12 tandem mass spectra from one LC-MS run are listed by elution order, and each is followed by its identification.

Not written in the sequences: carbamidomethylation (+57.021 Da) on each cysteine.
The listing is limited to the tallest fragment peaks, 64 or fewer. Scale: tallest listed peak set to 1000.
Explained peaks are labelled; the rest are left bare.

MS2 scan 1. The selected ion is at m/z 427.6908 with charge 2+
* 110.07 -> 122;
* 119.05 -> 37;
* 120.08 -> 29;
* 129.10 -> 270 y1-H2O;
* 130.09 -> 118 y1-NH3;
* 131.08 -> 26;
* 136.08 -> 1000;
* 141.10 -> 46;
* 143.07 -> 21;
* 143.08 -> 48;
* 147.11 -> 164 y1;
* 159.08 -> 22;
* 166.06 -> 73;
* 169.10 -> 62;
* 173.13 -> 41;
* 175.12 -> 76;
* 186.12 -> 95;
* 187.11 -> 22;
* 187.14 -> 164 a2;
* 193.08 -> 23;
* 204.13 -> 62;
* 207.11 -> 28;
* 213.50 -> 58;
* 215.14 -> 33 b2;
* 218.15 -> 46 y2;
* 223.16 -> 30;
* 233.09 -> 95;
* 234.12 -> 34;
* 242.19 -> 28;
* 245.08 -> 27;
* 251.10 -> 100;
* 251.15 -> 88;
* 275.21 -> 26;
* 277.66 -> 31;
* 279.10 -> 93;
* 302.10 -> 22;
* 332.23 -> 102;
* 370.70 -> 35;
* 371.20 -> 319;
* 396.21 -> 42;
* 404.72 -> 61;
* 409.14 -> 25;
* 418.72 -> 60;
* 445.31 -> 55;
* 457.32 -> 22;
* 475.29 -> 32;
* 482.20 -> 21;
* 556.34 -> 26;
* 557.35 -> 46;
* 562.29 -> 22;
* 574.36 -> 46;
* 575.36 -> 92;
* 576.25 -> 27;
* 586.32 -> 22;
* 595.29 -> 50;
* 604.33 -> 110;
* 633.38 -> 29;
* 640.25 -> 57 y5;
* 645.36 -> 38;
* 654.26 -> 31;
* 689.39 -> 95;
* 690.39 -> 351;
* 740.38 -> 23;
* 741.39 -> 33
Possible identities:
1. TLCM(+15.99)DAK | 0.90
Modified residues: oxidation on M4; Molecular formula: C33H59N9O13S2; Monoisotopic mass: 853.3674 Da; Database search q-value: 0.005; From protein: Sucrase-isomaltase, intestinal (si, A0AC58HWA7); Precursor neutral mass: 853.367 Da; Order not shown by the fragments: T1-L2, C3-D5

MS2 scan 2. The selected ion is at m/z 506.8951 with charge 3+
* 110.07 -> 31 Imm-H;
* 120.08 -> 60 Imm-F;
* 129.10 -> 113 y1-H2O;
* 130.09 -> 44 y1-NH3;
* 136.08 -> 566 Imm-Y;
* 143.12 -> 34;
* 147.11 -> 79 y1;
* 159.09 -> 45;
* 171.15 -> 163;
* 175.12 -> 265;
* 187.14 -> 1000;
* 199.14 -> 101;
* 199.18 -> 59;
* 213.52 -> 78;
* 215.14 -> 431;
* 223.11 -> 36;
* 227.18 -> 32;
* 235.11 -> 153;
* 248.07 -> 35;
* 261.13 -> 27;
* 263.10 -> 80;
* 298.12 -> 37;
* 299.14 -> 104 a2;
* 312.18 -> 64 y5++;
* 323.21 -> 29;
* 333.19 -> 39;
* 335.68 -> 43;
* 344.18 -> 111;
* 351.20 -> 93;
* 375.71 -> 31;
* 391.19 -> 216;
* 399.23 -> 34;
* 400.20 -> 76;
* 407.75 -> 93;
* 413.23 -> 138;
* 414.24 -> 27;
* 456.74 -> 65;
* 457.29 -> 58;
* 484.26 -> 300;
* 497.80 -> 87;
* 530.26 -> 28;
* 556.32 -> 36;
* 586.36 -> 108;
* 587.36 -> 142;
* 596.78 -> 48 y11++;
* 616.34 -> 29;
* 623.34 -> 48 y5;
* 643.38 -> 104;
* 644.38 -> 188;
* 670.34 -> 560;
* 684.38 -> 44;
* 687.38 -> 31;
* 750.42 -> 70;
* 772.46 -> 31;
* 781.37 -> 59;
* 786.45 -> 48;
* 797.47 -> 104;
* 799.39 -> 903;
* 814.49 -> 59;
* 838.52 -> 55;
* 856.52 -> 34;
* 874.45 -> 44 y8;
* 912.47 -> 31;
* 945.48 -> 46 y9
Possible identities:
1. YYSCAGGHTFVEK | 0.90
Modified residues: only the fixed ones; Molecular formula: C68H95N17O21S; Monoisotopic mass: 1517.6609 Da; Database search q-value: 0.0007; From protein: Chitinase, acidic.3 isoform X1 (chia.3, A0AC58GPZ0); Precursor neutral mass: 1517.663 Da; Order not shown by the fragments: S3-C4, G6-H8, T9-E12

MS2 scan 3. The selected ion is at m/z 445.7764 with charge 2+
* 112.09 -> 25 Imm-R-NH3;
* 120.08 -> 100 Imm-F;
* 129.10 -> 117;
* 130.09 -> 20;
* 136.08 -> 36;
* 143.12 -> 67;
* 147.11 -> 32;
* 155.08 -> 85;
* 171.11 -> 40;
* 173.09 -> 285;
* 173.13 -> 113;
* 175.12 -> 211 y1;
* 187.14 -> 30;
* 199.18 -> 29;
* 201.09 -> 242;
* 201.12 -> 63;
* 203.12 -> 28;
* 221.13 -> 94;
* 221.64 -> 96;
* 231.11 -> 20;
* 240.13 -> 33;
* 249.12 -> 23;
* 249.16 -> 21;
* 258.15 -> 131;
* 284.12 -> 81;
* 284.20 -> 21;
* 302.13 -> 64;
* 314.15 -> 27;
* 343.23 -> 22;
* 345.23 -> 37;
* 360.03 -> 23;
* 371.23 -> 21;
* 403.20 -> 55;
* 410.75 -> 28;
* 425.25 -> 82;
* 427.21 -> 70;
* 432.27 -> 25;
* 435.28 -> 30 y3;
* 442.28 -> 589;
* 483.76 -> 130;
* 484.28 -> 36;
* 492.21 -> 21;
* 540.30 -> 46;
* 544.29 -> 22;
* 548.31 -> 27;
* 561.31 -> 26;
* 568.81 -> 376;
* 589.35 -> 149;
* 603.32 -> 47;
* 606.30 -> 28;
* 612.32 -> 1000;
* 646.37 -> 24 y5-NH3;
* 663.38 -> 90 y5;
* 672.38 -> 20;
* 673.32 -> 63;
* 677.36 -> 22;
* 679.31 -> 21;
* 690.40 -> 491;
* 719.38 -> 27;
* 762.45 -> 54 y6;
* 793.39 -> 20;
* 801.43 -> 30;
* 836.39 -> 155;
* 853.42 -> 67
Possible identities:
1. KVIDFIR | 0.90
Modified residues: none; Molecular formula: C42H71N11O10; Monoisotopic mass: 889.5385 Da; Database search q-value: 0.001; From protein: Cytochrome P450, family 2, subfamily P, polypeptide 9 (cyp2p9, Q5TZ85); Precursor neutral mass: 889.538 Da; Order not shown by the fragments: I3-D4, F5-I6

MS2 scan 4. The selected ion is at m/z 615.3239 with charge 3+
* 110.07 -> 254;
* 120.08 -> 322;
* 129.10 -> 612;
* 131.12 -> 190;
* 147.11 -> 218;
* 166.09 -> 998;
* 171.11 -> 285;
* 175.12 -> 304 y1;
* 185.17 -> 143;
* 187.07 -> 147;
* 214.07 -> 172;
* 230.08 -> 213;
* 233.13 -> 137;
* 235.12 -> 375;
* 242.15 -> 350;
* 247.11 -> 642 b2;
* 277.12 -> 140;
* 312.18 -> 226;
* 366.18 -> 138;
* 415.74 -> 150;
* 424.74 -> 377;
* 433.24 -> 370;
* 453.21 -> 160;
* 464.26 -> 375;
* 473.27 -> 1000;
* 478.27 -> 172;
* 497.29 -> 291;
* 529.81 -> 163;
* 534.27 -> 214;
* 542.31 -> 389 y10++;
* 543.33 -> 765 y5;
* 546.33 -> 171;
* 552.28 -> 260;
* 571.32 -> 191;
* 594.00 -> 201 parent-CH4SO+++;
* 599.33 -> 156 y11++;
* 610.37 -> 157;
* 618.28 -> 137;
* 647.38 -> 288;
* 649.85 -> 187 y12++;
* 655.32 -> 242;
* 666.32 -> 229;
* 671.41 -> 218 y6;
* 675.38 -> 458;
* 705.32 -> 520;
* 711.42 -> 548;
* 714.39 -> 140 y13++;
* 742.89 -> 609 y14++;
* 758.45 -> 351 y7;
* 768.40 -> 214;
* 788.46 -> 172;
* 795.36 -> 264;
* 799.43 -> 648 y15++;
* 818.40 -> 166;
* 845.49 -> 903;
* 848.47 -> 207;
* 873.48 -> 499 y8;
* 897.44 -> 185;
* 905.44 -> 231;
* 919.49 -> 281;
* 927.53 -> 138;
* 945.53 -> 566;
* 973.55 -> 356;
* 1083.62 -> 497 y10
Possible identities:
1. VM(+15.99)LGETNPIDSKPGTIR | 0.99
Modified residues: oxidation on M2; Molecular formula: C78H134N22O27S; Monoisotopic mass: 1842.9509 Da; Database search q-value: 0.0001; From protein: NME/NM23 nucleoside diphosphate kinase 2a isoform X1 (nme2a, A0A8M9QIK4); Precursor neutral mass: 1842.950 Da; Order not shown by the fragments: V1-M2, P8-I9, P13-I16
Probable co-eluting peptide: HDLSVNEEGSQTISAQK (3+, m/z 614.97): y1 at 147.11, b3 at 366.18, y4 at 433.24, b4 at 453.21, y5 at 546.33, b5 at 552.28, y6 at 647.38, b6 at 666.32, b7 at 795.36, y9 at 919.49

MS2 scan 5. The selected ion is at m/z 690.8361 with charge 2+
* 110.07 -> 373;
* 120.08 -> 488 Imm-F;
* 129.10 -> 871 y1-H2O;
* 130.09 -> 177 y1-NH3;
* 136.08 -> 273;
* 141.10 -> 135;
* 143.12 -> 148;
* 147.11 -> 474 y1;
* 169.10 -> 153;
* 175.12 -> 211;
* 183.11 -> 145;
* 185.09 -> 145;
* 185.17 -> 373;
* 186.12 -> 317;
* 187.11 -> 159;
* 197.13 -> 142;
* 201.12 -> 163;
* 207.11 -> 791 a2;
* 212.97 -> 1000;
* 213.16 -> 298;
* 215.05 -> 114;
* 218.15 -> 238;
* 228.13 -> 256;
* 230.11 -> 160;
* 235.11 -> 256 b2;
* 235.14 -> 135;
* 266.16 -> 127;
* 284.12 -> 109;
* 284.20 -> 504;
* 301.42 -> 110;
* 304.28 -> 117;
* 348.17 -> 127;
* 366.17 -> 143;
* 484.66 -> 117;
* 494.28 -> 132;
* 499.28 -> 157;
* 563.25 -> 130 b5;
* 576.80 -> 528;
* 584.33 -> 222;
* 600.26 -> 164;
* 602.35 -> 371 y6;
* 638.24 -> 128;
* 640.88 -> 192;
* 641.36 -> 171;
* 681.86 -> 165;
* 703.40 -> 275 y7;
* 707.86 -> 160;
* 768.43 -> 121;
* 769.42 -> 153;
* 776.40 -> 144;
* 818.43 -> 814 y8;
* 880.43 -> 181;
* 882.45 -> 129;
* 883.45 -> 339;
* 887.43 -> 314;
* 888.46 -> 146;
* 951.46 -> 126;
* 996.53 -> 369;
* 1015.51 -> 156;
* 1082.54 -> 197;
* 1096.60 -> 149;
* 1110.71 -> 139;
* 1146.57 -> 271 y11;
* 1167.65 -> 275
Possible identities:
1. SFDNVDTPASSLK | 0.90
Modified residues: none; Molecular formula: C59H93N15O23; Monoisotopic mass: 1379.6569 Da; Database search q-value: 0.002; From protein: Uncharacterized protein col6a3 isoform X1 (col6a3, A0AC58GGD6); Precursor neutral mass: 1379.658 Da; Order not shown by the fragments: S1-F2, D3-V5, P8-L12

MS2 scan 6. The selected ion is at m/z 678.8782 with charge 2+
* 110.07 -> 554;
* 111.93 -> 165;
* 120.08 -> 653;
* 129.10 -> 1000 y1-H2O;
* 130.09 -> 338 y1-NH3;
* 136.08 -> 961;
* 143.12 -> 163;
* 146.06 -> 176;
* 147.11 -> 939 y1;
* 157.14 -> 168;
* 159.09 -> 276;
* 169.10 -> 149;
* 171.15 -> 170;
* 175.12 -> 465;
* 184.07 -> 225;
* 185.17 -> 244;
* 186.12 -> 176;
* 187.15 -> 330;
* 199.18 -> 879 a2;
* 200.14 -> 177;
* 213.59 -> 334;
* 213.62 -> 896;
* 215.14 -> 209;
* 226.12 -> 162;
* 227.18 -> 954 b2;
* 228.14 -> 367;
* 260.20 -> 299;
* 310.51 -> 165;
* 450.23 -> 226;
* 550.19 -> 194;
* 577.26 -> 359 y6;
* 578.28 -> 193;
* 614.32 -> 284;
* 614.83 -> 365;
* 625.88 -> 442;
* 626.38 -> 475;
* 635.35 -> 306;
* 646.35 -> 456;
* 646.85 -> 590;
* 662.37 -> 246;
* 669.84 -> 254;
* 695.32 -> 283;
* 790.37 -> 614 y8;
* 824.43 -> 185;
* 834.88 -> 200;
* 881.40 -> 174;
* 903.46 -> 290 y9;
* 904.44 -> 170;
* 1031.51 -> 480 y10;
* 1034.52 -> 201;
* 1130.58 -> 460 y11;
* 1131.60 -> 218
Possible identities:
1. LLVQLNVGDGSNK | 0.99
Modified residues: none; Molecular formula: C58H101N17O20; Monoisotopic mass: 1355.7409 Da; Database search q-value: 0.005; From protein: Collagen alpha-6(VI) chain (col6a4a, A0AB32TBZ3); Precursor neutral mass: 1355.742 Da; Order not shown by the fragments: N6-V7, G8-N12

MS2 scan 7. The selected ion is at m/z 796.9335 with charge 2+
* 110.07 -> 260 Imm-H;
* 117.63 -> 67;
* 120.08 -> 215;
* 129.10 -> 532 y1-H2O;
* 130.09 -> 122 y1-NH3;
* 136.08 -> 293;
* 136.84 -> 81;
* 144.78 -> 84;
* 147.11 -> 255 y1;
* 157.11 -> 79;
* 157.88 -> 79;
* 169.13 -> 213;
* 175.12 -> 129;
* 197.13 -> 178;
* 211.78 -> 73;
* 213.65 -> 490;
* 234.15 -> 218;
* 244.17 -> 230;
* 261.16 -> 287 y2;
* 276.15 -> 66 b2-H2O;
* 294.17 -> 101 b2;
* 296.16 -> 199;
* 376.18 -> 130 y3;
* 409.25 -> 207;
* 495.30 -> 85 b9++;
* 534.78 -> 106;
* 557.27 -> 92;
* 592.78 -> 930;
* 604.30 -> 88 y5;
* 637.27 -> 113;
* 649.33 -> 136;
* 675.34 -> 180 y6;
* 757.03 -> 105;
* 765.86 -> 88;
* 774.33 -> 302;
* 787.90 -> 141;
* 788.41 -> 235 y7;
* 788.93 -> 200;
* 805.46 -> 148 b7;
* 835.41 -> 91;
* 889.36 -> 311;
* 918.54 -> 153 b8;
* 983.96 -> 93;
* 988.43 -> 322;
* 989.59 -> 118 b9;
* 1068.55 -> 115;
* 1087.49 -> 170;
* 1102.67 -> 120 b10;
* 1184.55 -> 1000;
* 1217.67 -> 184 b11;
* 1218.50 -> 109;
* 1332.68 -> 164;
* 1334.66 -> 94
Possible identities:
1. RHPMGLIIALDDNK | 0.99
Modified residues: none; Molecular formula: C69H117N21O20S; Monoisotopic mass: 1591.8504 Da; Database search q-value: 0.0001; From protein: Sucrase-isomaltase, intestinal (si, A0AC58HWA7); Precursor neutral mass: 1591.852 Da; Order not shown by the fragments: R1-H2, P3-I7

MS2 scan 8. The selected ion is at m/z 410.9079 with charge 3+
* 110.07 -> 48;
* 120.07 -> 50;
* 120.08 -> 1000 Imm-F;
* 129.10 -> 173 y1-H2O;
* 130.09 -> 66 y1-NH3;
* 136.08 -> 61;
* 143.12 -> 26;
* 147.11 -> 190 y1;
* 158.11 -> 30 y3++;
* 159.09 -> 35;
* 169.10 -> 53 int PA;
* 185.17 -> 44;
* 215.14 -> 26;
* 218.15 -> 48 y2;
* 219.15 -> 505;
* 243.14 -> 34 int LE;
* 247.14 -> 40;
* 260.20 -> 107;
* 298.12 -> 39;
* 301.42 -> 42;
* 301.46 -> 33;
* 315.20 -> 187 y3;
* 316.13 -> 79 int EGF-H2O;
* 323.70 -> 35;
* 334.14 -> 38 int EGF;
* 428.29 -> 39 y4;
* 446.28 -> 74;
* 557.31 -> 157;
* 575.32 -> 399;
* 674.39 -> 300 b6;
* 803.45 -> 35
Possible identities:
1. VKLEGFELPAK | 0.99
Modified residues: none; Molecular formula: C58H95N13O16; Monoisotopic mass: 1229.7020 Da; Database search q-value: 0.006; From protein: EH domain-containing protein 1a isoform X1 (ehd1a, A0AC58H618); Precursor neutral mass: 1229.702 Da; Order not shown by the fragments: V1-F6

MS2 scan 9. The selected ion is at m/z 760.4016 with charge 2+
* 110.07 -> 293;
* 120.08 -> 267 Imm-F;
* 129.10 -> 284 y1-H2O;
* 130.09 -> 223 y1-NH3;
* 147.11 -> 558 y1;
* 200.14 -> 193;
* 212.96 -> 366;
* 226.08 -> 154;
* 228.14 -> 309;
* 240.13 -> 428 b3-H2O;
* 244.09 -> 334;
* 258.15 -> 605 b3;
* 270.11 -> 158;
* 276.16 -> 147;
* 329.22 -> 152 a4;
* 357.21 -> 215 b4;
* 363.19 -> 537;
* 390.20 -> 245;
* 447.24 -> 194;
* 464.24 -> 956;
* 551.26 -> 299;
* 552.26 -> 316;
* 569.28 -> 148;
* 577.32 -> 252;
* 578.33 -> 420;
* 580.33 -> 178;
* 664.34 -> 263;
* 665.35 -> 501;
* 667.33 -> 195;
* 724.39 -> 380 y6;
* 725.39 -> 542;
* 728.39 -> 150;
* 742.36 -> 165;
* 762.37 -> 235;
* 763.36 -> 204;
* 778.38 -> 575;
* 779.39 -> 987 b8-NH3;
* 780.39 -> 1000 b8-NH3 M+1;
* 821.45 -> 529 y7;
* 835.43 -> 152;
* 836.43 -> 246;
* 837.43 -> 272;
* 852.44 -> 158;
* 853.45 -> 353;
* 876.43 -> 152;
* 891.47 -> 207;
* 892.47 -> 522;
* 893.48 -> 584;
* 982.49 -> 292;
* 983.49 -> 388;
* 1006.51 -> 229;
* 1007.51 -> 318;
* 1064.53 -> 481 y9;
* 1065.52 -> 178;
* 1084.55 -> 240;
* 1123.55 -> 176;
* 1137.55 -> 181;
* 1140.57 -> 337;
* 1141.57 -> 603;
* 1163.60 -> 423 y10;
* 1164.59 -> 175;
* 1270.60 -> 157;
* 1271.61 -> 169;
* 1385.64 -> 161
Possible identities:
1. GSLVVDQPTDTFIK | 0.90
Modified residues: none; Molecular formula: C68H110N16O23; Monoisotopic mass: 1518.7930 Da; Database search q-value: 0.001; From protein: Beta-galactosidase (si:dkey-224e22.2, A0A8M3AS61); Precursor neutral mass: 1518.789 Da; Order not shown by the fragments: G1-L3, D6-Q7, T9-I13

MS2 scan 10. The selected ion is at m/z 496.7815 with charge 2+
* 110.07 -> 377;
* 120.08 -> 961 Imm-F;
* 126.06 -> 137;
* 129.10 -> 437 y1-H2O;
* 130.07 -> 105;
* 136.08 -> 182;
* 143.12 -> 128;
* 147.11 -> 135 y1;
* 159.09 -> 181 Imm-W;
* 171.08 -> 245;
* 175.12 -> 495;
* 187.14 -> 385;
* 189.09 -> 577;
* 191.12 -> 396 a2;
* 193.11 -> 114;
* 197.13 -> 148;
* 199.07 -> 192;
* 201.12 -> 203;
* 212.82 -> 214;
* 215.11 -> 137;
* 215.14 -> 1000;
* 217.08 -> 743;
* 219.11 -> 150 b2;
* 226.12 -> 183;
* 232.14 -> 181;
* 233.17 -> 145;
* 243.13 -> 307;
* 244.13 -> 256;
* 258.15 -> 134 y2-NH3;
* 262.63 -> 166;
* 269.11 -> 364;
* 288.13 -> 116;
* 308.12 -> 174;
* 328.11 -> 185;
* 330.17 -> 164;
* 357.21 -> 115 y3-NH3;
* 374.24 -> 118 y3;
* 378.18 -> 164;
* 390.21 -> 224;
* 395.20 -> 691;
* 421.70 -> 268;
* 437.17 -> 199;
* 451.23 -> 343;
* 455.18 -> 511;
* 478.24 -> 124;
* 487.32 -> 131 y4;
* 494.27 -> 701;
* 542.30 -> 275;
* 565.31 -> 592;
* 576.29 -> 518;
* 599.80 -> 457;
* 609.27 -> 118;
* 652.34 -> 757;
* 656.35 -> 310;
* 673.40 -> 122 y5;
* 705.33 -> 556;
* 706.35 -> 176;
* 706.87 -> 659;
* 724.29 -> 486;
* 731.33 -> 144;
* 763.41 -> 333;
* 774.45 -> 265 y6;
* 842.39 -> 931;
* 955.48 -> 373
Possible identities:
1. AFTWLVQK | 0.90
Modified residues: none; Molecular formula: C49H73N11O11; Monoisotopic mass: 991.5491 Da; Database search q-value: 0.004; Precursor neutral mass: 991.548 Da; Order not shown by the fragments: A1-F2, V6-Q7
Probable co-eluting peptide: HMWPGDLSAVYGR (3+, m/z 496.91): y1 at 175.12, y2 at 232.14, b2 at 269.11, y3 at 395.20, b3 at 455.18, y4 at 494.27, y5 at 565.31, y6 at 652.34, b6 at 724.29

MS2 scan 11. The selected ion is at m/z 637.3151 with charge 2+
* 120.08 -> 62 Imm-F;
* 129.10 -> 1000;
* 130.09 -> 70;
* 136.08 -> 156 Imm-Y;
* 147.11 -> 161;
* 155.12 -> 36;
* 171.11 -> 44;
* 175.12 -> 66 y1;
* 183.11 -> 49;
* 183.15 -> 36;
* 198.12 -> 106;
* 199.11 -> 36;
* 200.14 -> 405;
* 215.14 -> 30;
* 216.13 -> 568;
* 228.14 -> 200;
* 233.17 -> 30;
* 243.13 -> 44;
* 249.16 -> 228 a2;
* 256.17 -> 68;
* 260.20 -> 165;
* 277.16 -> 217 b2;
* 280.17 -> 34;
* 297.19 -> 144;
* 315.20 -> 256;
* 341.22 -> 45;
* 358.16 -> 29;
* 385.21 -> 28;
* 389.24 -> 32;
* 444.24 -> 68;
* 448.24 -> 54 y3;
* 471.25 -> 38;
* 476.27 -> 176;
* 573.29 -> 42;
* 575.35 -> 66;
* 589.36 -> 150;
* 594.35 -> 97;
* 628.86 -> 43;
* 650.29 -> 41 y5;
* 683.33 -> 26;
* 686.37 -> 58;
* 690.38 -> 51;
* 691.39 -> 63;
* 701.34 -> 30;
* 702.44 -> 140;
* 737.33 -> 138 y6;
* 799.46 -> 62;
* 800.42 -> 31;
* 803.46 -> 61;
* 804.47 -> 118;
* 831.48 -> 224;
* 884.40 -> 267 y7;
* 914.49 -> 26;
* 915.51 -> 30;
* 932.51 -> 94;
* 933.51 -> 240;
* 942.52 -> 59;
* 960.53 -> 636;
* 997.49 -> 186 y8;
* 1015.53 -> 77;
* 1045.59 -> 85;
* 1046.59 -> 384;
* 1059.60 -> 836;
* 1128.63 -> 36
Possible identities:
1. LYIFSSDLCR | 0.99
Modified residues: only the fixed ones; Molecular formula: C57H88N14O17S; Monoisotopic mass: 1272.6173 Da; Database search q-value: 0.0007; From protein: Lysosome membrane protein 2c (scarb2c, A0AB13A953); Precursor neutral mass: 1272.616 Da; Order not shown by the fragments: L1-Y2, S6-D7, L8-C9
Probable co-eluting peptide: SKVEEILSELK (2+, m/z 637.86): y1 at 147.11, b2 at 216.13, y2 at 260.20, b3 at 315.20, y3 at 389.24, b4 at 444.24, y4 at 476.27, b5 at 573.29, y5 at 589.36, b6 at 686.37, y6 at 702.44, b7 at 799.46, y7 at 831.48, y8 at 960.53, b9 at 1015.53, y9 at 1059.60

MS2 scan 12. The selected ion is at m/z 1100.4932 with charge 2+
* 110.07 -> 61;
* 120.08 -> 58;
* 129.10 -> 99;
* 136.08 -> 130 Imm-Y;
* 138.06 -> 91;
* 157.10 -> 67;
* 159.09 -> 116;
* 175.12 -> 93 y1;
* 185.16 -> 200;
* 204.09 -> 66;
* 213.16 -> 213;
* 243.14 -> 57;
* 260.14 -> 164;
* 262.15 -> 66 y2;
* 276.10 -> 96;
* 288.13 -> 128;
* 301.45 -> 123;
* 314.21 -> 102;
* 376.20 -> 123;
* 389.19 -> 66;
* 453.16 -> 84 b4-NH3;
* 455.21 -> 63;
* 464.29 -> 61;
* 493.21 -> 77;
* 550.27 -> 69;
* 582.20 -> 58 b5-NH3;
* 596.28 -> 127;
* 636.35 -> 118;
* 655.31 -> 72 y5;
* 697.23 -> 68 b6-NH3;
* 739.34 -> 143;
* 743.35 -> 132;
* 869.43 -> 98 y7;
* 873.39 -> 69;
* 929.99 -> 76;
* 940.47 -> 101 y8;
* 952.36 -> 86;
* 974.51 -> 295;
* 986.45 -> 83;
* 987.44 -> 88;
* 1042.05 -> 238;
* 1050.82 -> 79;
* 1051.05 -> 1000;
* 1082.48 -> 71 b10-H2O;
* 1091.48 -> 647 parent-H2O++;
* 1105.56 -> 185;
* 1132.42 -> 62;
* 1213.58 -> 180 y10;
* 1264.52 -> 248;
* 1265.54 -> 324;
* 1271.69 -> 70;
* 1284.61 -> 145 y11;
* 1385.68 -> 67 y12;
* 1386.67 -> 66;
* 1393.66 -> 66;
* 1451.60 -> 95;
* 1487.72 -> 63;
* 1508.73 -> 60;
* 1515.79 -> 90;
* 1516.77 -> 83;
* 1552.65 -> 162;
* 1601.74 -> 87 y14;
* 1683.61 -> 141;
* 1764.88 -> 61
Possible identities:
1. QPEDEDTTALCATLTEYSR | 0.99
Modified residues: only the fixed ones; Molecular formula: C90H142N24O38S; Monoisotopic mass: 2198.9638 Da; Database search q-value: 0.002; From protein: Mucin-5B (muc2.1, A0AC58IXE6); Precursor neutral mass: 2198.972 Da; Order not shown by the fragments: Q1-E5, D6-T7, L10-C11, T13-L14, T15-Y17

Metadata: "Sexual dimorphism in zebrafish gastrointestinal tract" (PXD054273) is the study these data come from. Species: Danio rerio. The proteins were cleaved with trypsin. Instrument: Q Exactive HF (fragmentation by HCD).